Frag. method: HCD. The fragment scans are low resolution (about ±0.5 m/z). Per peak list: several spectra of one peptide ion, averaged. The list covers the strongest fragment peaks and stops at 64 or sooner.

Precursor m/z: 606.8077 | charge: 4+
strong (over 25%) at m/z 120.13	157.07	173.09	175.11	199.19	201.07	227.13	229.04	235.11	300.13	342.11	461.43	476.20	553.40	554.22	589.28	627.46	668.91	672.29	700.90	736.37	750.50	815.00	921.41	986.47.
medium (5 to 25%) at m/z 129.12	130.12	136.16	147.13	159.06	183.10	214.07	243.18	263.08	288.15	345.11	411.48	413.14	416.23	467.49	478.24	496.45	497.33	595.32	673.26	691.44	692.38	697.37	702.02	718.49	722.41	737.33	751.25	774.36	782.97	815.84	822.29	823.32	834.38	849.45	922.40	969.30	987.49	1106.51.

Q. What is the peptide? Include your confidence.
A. IDLALNGVEVFM[Oxidation]NASGSHHQLR
Chance of being right: 99%
Close rivals: none close

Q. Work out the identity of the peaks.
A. immonium F 120.13, y1-H2O 157.07, y1 175.11, a2 201.07, b2 229.04, y2 288.15, b3 342.11, b4 413.14, y3 416.23, y8^2 461.43, y4 553.40, y4 iso1 554.22, y11^2 627.46, y5-H2O 672.29, b7 697.37, y12^2 700.90, y13^2 750.50, y14^2 815.00, y7 834.38, y8 921.41, y8 iso1 922.40, y10 1106.51